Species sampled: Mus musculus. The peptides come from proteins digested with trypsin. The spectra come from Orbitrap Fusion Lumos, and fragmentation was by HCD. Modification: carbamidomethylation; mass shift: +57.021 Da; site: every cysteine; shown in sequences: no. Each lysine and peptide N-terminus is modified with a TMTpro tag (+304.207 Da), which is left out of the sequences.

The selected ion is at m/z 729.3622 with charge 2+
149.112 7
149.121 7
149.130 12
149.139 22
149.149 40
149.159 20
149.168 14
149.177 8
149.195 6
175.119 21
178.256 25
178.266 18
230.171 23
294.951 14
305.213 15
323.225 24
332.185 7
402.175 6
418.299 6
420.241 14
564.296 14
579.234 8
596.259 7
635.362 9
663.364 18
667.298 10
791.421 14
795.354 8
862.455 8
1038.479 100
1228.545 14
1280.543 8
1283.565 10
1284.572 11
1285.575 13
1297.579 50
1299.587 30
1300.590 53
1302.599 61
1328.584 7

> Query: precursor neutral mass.
It comes to 1456.710 Da, via (m/z − 1.00728) × 2.

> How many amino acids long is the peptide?
Number of residues: 10.

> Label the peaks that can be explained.
m/z 175.119: y1
m/z 596.259: y4
m/z 667.298: y5
m/z 795.354: y6
m/z 1038.479: y9
m/z 420.241: b1
m/z 564.296: b3
m/z 663.364: b4
m/z 791.421: b5
m/z 862.455: b6
m/z 579.234: y4-NH3
m/z 305.213: intact tag

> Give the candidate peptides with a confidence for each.
1. DSGVQACFNR | very high, 99%